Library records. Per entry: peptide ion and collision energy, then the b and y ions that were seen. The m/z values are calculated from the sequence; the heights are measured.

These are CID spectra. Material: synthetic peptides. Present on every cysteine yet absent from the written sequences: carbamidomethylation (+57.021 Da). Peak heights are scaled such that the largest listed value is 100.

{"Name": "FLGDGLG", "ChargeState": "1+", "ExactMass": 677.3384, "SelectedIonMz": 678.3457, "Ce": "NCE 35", "productMz": [261.160,318.181,361.172,418.193,433.208,490.230,531.277,603.314], "int": [5.0,10.0,2.0,14.0,31.0,14.0,3.0,100.0], "ann": ["b2+","b3+","y4+","y5+","b4+","b5+","y6+","b6+"]}

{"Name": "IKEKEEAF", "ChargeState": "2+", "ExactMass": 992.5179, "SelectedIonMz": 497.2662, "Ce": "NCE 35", "productMz": [166.086,237.123,242.186,312.155,366.166,371.229,379.208,414.727,440.724,623.304,628.366,752.346,757.409,828.446,880.441], "int": [18.0,9.0,17.0,2.0,2.0,10.0,2.0,56.0,70.0,14.0,4.0,100.0,13.0,30.0,8.0], "ann": ["y1+","y2+","b2+","y5++","y3+","b3+","b6++","b7++","y7++","y5+","b5+","y6+","b6+","b7+","y7+"]}

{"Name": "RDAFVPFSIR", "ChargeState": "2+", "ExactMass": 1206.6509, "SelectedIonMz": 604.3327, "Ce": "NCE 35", "productMz": [175.119,272.135,288.203,343.172,343.685,375.235,417.219,460.735,490.241,522.303,589.309,619.356,718.425,833.430,865.493,920.462,936.530,1033.547,1051.557], "int": [13.0,31.0,6.0,5.0,5.0,4.0,5.0,2.0,11.0,5.0,100.0,51.0,24.0,35.0,20.0,28.0,78.0,56.0,39.0], "ann": ["y1+","b2+","y2+","b3+","b6++","y3+","b7++","b8++","b4+","y4+","b5+","y5+","y6+","b7+","y7+","b8+","y8+","b9+","y9+"]}